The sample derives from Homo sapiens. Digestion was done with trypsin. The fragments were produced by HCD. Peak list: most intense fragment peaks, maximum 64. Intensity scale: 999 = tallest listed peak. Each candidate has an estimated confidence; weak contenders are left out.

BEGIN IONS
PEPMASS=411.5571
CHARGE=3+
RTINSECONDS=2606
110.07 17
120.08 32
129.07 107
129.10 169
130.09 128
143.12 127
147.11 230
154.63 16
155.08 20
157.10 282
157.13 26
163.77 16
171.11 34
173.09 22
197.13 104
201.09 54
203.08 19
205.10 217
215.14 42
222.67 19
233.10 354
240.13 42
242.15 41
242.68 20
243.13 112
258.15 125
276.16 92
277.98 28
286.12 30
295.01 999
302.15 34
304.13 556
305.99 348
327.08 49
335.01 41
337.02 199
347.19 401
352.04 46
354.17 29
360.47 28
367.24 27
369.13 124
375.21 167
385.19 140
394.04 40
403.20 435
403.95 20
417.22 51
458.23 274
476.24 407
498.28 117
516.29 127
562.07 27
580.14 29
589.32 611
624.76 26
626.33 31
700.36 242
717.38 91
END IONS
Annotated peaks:
- y1, 147.11
- y2, 276.16
- y3, 347.19
- y4, 476.24
- y5, 589.32
- y6, 717.38
- b2, 233.10
- b3, 304.13
- b4, 403.20
- b5, 516.29
- y1-18, 129.10
- y1-17, 130.09
- y2-18, 258.15
- y4-18, 458.23
- y6-17, 700.36
- b3-18, 286.12
- b4-18, 385.19
- b5-18, 498.28
- b6-18, 626.33
- a2, 205.10
- a4, 375.21
- internal AV-28, 143.12
- internal AV, 171.11
- internal EA-28, 173.09
- internal EA, 201.09
- internal MA, 203.08
- internal IE-28, 215.14
- internal LQ, 242.15
- internal IE, 243.13
- internal MAV, 302.15
Call: TMAVLQIEAEK
Confidence in the match: 0.99
Competing matches: n/a
Molecular formula: C53H93N13O18S; Theoretical neutral mass: 1231.6482 Da; Precursor error: +1.0 ppm; Explained intensity: 66%; Backbone bonds with an ion: 9 of 10; From protein: NADH dehydrogenase [ubiquinone] 1 beta subcomplex subunit 5, mitochondrial (NDUFB5, O43674); Measured neutral mass: 1231.649 Da; Residues whose order the peaks leave open: T1-M2